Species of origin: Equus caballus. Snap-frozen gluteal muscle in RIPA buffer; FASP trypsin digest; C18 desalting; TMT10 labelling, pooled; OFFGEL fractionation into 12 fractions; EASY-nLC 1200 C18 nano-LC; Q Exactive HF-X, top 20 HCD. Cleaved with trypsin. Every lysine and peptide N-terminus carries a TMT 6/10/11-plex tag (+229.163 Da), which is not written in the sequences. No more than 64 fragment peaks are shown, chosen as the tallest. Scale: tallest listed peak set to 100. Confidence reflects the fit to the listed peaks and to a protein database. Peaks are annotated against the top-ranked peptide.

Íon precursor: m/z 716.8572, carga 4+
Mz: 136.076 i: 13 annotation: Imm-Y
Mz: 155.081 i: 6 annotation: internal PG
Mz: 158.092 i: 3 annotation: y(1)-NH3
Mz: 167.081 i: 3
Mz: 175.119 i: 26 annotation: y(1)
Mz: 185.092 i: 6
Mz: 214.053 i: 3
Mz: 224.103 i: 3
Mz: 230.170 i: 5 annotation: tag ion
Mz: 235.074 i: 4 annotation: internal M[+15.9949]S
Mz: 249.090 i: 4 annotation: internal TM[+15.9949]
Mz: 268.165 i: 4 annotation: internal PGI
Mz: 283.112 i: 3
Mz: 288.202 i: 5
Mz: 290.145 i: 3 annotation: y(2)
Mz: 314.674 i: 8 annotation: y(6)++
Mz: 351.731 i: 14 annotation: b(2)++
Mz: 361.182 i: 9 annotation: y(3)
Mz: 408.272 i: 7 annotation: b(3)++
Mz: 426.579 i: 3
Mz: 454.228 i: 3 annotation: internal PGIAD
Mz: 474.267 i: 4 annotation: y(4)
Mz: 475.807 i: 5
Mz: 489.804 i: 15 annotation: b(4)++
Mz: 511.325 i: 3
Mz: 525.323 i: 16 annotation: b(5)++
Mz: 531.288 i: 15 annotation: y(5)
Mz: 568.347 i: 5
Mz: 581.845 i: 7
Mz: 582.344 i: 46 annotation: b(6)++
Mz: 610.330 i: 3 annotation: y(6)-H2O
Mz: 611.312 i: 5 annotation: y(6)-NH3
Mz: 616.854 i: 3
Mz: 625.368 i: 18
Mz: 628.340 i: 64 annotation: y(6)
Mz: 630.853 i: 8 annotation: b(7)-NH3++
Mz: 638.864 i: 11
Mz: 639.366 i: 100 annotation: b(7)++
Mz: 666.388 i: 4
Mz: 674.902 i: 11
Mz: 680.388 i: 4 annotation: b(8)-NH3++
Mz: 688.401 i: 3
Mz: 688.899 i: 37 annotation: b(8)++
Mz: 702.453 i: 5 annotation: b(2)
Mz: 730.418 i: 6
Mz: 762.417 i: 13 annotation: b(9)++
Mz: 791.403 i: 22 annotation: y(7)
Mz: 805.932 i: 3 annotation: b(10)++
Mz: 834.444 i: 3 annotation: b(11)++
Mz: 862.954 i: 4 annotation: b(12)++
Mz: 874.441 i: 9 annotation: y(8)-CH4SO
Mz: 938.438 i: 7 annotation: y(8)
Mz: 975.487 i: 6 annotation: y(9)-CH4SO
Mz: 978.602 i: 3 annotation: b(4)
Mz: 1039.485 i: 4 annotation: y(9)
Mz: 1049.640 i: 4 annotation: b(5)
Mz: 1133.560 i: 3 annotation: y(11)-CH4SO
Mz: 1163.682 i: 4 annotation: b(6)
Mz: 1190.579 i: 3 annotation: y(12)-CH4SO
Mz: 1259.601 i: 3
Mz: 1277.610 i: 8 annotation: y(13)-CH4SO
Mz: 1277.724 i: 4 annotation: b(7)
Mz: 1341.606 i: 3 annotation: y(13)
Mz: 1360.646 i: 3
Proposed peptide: KDLYANNVM[+15.9949]SGGTTM[+15.9949]YPGIADR
Assignment confidence: high
Other possibilities: none
Chemical formula: C117[13C]8H200N30[15N]2O40S2 | Mass error: -8.8 ppm | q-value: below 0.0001 | Source protein: Actin, alpha skeletal muscle (ACTA1, A0A090BWQ4) | Residues: 293-314 | Organism: Equus caballus | Precursor neutral mass: 2863.400 Da